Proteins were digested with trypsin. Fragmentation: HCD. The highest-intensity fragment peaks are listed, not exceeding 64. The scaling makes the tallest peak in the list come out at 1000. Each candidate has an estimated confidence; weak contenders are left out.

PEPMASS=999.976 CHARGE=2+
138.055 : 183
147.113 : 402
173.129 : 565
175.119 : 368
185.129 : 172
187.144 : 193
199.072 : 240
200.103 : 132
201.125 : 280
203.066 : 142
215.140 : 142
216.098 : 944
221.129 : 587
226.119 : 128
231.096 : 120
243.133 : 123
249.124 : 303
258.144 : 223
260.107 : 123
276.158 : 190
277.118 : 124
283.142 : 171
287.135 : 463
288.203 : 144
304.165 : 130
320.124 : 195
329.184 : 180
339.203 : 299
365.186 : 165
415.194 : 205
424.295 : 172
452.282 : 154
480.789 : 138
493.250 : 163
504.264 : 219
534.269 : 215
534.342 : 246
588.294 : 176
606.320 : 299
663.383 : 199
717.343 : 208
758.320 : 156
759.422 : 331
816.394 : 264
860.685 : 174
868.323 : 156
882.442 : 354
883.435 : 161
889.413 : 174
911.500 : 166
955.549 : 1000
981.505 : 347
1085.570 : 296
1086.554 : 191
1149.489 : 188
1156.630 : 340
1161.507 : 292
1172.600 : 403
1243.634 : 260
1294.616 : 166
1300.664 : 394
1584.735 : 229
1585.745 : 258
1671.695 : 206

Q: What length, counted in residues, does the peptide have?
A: Its length is 17 residues.

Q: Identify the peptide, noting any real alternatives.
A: SQAQSC(+57.02)ENLVEFLQSMK
ID confidence: 90%
Close rivals: none close

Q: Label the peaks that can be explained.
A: [(216.098, "b2"), (287.135, "b3"), (147.113, "y1"), (882.442, "y7"), (981.505, "y8"), (606.320, "y5"), (1585.745, "y13 iso1"), (199.072, "b2-NH3"), (1584.735, "y13"), (415.194, "b4"), (329.184, "internal LQS"), (365.186, "y3"), (493.250, "y4")]

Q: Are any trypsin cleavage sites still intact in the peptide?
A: Zero missed sites.

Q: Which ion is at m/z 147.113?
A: The identity of the m/z 147.113 peak is y1: the last residue (K), charge 1+.

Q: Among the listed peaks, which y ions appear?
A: y1, y3, y4, y5, y7, y8 and y13.